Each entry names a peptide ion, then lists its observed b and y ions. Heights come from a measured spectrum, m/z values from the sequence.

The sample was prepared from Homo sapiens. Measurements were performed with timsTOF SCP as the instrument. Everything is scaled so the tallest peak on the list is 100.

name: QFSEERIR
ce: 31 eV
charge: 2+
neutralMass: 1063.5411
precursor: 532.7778
# m/z|intensity [%]|Annotation
276.134|49|b2
363.166|64|b3
444.304|32|y3
492.209|100|b4
573.347|52|y4
702.389|59|y5
777.353|56|b6
789.421|72|y6
936.490|80|y7

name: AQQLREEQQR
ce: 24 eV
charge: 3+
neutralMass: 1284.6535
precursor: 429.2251
# m/z|intensity [%]|Annotation
431.236|36|y3
479.757|56|y7(2+)
492.249|29|b8(2+)
543.786|100|y8(2+)
560.279|24|y4
597.347|33|b5
607.815|46|y9(2+)
689.321|47|y5

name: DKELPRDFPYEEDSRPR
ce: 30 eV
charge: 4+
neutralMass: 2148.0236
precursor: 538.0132
# m/z|intensity [%]|Annotation
258.156|80|y4(2+)
272.172|39|y2
315.670|72|y5(2+)
370.208|65|b6(2+)
380.191|45|y6(2+)
444.712|100|y7(2+)
486.256|65|b4
501.256|60|b8(2+)
515.305|65|y4
549.783|6|b9(2+)
574.770|76|y9(2+)
630.332|49|y5
648.304|55|y10(2+)
695.836|79|b11(2+)
705.818|58|y11(2+)
739.410|45|b6
759.374|55|y6
760.357|77|b12(2+)
817.870|51|b13(2+)
832.395|57|y13(2+)
854.437|31|b7
888.417|53|y7
1001.505|50|b8

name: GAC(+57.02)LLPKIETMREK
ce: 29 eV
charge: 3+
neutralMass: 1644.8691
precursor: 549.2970
# m/z|intensity [%]|Annotation
289.096|25|b3
515.265|31|b5
563.297|30|y4
566.313|100|y9(2+)
622.855|83|y10(2+)
664.345|32|y5
679.397|38|y11(2+)
759.413|40|y12(2+)
793.387|31|y6
906.471|55|y7
1131.619|11|y9

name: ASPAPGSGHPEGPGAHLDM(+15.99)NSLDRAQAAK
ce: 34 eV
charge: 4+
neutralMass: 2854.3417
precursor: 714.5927
# m/z|intensity [%]|Annotation
256.129|89|b3
327.166|68|b4
481.241|7|b6
610.806|47|y11(2+)
625.294|100|b8
644.384|63|y6
668.320|99|y12(2+)
872.495|65|y8
934.458|57|y18(2+)
959.527|60|y9
1047.505|65|y20(2+)
1116.035|82|y21(2+)
1335.632|31|y12

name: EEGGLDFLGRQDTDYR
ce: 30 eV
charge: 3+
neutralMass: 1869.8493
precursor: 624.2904
# m/z|intensity [%]|Annotation
338.182|45|y2
486.219|44|b5
505.736|60|y8(2+)
554.257|49|y4
562.278|52|y9(2+)
635.812|67|y10(2+)
669.284|27|y5
693.326|100|y11(2+)
778.379|48|y13(2+)
806.889|84|y14(2+)
861.399|7|b8

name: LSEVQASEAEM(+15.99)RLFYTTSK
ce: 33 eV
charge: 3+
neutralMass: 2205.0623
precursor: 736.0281
# m/z|intensity [%]|Annotation
330.166|51|b3
335.193|53|y3
429.234|84|b4
436.240|56|y4
557.293|45|b5
599.304|54|y5
681.840|55|y11(2+)
715.362|66|b7
789.877|49|y13(2+)
825.396|78|y14(2+)
889.425|100|y15(2+)
938.959|62|y16(2+)
1046.996|54|y18(2+)

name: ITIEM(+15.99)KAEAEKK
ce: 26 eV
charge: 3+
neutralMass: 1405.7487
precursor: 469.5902
# m/z|intensity [%]|Annotation
275.208|45|y2
457.266|41|b4
475.287|30|y4
475.752|51|y8(2+)
540.274|52|y9(2+)
596.816|100|y10(2+)
604.301|23|b5
604.330|32|y5
647.340|40|y11(2+)
675.367|32|y6
803.462|31|y7
1079.540|21|y9

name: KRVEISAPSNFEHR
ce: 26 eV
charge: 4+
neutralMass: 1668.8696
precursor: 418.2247
# m/z|intensity [%]|Annotation
257.161|31|b4(2+)
285.203|72|b2
312.178|85|y2
441.220|51|y3
443.712|100|y7(2+)
513.314|60|b4
579.289|7|y10(2+)
588.289|85|y4
626.398|66|b5
702.332|8|y5
713.430|38|b6
784.468|47|b7
789.364|36|y6
886.417|64|y7

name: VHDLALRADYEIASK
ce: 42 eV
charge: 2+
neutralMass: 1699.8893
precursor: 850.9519
# m/z|intensity [%]|Annotation
234.145|99|y2
352.162|84|b3
418.266|28|y4
710.372|57|y6
825.399|100|y7

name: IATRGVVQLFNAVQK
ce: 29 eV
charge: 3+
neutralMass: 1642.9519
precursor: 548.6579
# m/z|intensity [%]|Annotation
445.277|55|y4
559.320|58|y5
598.367|70|b6
600.348|100|b11(2+)
697.436|63|b7
706.388|63|y6
730.423|91|y13(2+)
819.472|63|y7
825.494|71|b8